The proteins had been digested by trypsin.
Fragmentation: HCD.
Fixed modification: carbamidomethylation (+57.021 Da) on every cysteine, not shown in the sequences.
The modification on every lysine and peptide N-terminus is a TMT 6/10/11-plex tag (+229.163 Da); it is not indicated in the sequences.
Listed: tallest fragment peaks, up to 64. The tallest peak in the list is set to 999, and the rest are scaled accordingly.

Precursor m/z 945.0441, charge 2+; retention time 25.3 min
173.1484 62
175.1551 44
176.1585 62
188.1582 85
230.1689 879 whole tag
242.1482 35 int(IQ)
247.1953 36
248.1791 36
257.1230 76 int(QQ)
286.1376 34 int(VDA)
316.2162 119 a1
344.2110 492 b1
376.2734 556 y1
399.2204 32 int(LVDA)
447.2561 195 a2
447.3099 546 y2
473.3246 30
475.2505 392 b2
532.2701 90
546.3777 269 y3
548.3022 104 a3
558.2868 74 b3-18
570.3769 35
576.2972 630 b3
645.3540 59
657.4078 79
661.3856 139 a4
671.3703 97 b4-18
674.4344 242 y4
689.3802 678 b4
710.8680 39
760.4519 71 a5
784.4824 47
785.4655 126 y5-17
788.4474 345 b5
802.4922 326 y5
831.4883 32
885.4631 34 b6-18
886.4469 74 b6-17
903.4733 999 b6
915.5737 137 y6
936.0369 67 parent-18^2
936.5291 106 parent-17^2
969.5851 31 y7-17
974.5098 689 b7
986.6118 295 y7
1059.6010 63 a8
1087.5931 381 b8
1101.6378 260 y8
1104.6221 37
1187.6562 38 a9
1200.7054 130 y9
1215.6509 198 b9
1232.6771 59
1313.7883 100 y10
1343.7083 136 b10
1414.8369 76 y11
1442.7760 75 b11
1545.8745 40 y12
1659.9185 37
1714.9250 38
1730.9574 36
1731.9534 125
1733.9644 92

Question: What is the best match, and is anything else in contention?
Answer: NMTLVDAIQQVAK (very strong)

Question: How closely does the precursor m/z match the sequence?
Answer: Error in ppm: -6.4 (calculated m/z 945.0502).

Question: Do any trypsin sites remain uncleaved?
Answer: There are none.

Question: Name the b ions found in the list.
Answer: b1, b2, b3, b4, b5, b6, b7, b8, b9, b10 and b11.

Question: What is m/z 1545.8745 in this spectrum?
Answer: The m/z 1545.8745 peak is y12, meaning the last 12 residues (MTLVDAIQQVAK), charge 1+.